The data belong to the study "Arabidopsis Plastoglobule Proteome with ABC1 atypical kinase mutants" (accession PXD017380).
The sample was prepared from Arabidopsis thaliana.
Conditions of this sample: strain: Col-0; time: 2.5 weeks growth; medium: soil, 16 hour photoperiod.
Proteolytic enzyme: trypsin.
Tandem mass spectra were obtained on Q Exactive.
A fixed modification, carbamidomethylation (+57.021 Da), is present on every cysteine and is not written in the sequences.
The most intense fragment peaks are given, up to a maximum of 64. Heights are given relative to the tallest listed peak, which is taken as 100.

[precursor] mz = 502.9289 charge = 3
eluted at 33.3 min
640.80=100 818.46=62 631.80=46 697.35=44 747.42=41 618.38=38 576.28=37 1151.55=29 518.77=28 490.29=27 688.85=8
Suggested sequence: LLEDSMAEKMLAR (prob. 99%)
Calculated mass: 1505.7582 Da | Error: +4.4 ppm | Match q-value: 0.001 | Neutral mass: 1505.765 Da | Residues the ladder does not order: S5-M6, M10-R13
Explained peaks:
640.80 y11++
818.46 y7+
631.80 y11-H2O++
697.35 y12++
747.42 y6+
618.38 y5+
576.28 y10++
1151.55 y10+
518.77 y9++
490.29 y4+